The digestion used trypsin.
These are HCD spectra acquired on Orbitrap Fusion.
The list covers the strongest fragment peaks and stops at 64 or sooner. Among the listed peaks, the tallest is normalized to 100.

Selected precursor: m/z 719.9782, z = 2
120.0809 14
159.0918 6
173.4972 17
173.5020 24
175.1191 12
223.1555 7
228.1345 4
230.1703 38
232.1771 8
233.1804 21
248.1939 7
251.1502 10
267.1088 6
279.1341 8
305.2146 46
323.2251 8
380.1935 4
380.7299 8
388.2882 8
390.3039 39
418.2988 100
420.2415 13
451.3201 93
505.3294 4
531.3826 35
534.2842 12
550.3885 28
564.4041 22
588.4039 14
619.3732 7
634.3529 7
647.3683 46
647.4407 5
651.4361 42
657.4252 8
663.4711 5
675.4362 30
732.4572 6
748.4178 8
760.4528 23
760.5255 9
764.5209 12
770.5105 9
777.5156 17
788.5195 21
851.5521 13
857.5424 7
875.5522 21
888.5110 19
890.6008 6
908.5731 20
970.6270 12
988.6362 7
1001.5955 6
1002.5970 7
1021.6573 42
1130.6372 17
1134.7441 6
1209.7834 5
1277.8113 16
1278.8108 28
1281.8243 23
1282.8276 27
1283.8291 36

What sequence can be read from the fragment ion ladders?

Precursor at m/z 719.9782 and 2+, hence neutral mass 1437.942 Da.

y ions, from the C-terminus, starting at water plus a proton (19.018):
y1 451.3201: +432.3023 = K(+304.21)
y2 564.4041: +113.0840 = L/I
y3 651.4361: +87.0320 = S
y4 764.5209: +113.0848 = L/I
y5 851.5521: +87.0312 = S
y6 908.5731: +57.0210 = G
y7 1021.6573: +113.0842 = L/I
Gap from the last y ion to MH+: 417.29 = L/I with the terminal +304.21

The b series goes from the N-terminus, and its starting value is a proton (1.007):
b1 418.2988: +417.2915 = L/I with the terminal +304.21
b2 531.3826: +113.0838 = L/I
b3 588.4039: +57.0213 = G
b4 675.4362: +87.0323 = S
b5 788.5195: +113.0833 = L/I
b6 875.5522: +87.0327 = S
b7 988.6362: +113.0840 = L/I
From the last b ion to the whole peptide (MH+, less water): 432.30 = K(+304.21)

The matched peptide is [+304.2071]-ILGSISLK[+304.2071], calculated mass 1437.942 Da. Caveat: nothing in these steps tells L from I.

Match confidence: confident
Annotation: b(1) 418.2988, y(1) 451.3201, whole tag 305.2146, y(3) 651.4361, y(7) 1021.6573, a(1) 390.3039, b(2) 531.3826, b(4) 675.4362, y(2) 564.4041, b(6) 875.5522, b(5) 788.5195, y(6) 908.5731, b(3) 588.4039, y(5) 851.5521, b(7)-H2O 970.6270, y(4) 764.5209, b(5)-H2O 770.5105, a(5) 760.5255, b(4)-H2O 657.4252, b(7) 988.6362, b(6)-H2O 857.5424, a(4) 647.4407